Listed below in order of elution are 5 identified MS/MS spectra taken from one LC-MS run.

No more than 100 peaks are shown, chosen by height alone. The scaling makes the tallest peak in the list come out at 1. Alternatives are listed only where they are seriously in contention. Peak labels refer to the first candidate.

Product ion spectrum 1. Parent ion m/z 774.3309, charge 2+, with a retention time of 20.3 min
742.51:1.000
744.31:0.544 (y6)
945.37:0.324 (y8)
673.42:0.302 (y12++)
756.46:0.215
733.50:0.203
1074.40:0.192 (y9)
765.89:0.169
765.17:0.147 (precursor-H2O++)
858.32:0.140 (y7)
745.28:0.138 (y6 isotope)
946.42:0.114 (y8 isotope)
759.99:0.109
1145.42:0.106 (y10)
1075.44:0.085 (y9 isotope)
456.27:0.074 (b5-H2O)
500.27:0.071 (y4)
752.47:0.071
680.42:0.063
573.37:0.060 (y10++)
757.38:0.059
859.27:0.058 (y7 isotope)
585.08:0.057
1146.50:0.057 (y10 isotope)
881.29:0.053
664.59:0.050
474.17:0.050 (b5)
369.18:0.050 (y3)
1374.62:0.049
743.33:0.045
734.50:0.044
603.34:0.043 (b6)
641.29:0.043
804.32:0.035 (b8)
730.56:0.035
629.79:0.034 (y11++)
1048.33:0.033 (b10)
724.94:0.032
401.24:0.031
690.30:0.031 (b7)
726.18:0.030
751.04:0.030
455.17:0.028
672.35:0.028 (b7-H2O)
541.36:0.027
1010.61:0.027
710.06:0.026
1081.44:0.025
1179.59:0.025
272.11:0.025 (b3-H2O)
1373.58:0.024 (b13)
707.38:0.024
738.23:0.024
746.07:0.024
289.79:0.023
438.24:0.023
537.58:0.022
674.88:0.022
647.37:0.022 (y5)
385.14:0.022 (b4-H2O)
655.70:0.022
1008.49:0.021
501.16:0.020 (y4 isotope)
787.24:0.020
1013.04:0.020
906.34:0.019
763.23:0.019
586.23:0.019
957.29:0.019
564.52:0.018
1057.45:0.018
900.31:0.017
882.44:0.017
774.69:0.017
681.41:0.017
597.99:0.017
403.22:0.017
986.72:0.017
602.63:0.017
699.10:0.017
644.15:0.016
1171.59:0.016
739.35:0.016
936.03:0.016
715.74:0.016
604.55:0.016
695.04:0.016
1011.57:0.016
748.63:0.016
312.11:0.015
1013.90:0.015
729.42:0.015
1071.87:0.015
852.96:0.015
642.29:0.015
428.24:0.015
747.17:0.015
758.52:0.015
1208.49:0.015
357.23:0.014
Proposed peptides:
* SDSLAESNPM[Oxidation]MGHR - 0.90
* SDSLAESNPMM[Oxidation]GHR - 0.05
The doubt is over which residue is modified.
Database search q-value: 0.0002

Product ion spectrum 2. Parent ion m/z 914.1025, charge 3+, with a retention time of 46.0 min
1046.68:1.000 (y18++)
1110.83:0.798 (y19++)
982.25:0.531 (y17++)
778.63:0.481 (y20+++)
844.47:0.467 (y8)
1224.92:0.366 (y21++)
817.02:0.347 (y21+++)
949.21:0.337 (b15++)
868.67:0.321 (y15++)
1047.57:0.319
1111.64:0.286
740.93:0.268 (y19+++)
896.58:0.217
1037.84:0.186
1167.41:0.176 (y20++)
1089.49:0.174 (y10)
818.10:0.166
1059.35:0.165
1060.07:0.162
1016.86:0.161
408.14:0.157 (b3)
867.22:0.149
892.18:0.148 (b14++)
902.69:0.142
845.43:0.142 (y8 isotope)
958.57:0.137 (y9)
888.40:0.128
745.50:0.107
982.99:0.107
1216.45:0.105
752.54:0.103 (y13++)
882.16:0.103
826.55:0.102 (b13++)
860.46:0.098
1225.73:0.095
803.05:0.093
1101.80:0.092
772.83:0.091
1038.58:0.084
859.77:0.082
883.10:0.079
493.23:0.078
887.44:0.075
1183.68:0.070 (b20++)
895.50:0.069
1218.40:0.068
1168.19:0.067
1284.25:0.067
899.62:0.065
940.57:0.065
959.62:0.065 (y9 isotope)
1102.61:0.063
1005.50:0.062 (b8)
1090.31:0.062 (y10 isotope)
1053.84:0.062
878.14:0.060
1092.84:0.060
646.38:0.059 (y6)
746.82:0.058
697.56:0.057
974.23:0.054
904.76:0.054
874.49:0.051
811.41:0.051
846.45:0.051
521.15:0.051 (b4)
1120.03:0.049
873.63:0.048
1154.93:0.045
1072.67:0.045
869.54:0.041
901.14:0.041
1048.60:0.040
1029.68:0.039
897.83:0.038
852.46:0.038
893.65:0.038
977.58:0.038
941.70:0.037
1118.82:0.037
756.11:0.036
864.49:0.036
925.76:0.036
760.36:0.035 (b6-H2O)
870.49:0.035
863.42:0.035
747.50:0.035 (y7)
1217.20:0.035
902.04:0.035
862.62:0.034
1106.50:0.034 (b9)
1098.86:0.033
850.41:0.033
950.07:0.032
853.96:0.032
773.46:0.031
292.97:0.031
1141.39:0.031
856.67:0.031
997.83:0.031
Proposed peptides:
* YEDIKENITMREEMNPTTGIAER - 0.99
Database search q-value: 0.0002

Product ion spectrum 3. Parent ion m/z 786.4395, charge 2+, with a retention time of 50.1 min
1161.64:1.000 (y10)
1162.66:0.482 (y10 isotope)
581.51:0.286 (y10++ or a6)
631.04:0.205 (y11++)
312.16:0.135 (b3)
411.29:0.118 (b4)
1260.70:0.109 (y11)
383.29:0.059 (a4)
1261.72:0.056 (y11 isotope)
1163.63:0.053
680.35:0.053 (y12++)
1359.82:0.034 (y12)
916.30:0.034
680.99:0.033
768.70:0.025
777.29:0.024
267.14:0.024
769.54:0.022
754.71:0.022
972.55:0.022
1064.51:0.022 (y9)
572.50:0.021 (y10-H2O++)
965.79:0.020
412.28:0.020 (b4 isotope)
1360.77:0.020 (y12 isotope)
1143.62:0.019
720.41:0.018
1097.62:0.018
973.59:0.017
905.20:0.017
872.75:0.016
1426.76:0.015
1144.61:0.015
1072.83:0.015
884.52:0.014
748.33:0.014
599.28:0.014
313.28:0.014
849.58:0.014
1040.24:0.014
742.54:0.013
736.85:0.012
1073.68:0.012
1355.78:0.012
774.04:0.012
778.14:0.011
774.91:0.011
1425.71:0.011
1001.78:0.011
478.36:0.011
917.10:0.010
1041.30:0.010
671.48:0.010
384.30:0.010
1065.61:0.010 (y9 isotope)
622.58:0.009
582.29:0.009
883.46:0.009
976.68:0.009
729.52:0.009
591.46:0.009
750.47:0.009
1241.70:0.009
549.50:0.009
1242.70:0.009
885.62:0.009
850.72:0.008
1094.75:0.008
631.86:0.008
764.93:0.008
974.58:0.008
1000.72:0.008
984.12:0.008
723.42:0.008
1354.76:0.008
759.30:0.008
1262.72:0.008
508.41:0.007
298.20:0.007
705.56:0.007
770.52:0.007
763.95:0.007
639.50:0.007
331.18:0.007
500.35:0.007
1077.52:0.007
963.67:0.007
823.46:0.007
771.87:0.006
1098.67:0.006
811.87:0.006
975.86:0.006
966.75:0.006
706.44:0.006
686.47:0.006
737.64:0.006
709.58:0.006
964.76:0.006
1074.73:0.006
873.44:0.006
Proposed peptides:
* VLVVPTNEELM[Oxidation]IAK - 0.99
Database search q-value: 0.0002

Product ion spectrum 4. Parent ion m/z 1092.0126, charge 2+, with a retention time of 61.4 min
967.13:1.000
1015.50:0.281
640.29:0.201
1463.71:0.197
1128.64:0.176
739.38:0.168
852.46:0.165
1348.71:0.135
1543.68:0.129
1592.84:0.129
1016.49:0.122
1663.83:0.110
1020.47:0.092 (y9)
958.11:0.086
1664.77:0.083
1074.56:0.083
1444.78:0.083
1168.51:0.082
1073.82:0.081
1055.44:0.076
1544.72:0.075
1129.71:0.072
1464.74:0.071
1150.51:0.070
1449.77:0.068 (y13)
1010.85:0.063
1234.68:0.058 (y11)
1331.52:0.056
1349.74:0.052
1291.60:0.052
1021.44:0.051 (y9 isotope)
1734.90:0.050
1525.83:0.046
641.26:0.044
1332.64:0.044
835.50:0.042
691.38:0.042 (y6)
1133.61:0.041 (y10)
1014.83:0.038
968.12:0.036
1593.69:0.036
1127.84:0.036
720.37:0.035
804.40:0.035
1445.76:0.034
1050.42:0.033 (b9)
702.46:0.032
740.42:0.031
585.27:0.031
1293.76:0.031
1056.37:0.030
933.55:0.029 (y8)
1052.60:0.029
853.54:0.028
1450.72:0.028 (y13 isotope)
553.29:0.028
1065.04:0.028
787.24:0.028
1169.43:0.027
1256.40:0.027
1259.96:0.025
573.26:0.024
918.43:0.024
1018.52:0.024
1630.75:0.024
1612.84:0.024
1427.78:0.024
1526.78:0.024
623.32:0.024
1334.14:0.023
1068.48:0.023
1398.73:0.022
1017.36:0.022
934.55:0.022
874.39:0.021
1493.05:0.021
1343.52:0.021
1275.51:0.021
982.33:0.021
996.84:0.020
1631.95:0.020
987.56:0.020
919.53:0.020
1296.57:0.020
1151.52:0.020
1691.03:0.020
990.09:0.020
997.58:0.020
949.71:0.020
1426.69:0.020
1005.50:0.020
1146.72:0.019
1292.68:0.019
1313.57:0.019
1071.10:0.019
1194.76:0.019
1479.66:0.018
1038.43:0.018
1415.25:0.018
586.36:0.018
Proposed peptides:
* EDTFLQSQTLSELSNDAER - 0.90
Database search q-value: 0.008

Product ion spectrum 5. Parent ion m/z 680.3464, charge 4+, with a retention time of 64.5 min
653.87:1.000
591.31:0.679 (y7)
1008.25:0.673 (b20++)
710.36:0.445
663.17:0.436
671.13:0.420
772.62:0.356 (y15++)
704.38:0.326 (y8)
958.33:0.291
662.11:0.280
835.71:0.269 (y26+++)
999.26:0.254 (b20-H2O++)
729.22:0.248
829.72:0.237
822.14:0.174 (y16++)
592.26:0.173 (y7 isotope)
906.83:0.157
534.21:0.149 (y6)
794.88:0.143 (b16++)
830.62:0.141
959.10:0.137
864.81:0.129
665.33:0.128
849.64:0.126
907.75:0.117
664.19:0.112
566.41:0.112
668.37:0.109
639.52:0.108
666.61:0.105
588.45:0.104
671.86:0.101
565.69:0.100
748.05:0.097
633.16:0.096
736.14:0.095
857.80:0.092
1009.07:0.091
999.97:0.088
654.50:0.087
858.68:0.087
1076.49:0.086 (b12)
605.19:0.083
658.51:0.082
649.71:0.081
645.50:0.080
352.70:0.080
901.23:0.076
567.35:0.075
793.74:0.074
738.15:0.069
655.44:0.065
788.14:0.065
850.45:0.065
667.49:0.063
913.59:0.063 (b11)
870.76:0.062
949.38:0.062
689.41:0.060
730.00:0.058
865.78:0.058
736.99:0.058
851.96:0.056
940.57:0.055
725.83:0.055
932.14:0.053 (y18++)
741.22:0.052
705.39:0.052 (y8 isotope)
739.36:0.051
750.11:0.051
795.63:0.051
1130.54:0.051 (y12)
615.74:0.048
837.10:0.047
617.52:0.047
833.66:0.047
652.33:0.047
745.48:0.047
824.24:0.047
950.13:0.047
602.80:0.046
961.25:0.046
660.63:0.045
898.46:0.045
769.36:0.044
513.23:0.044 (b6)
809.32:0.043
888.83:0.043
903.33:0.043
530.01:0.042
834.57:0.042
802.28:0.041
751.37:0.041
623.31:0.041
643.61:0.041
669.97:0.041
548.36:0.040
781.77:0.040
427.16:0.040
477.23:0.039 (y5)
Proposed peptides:
* TIAAGVANTGGYVWKVPDDVLGGGDGTK - 0.99
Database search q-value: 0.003

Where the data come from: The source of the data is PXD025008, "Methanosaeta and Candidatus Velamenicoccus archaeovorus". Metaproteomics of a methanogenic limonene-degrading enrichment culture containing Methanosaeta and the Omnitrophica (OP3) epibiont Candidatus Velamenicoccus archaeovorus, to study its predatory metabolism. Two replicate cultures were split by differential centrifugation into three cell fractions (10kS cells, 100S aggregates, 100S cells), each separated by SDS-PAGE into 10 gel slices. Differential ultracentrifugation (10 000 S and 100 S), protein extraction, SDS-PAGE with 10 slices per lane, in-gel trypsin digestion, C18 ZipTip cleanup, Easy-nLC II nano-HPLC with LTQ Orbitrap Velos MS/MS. Sample conditions: run type: fraction series; organism: Methanosaeta and Candidatus Velamenicoccus archaeovorus (enrichment culture); material: cells; medium: methanogenic medium with limonene as carbon source; extract: 10 000 S pellet (10kS cells); fraction: gel slice 01. Digest: trypsin. Tandem mass spectra were obtained on LTQ Orbitrap Velos by means of CID fragmentation. Expect fragment mass errors of up to 0.5 m/z.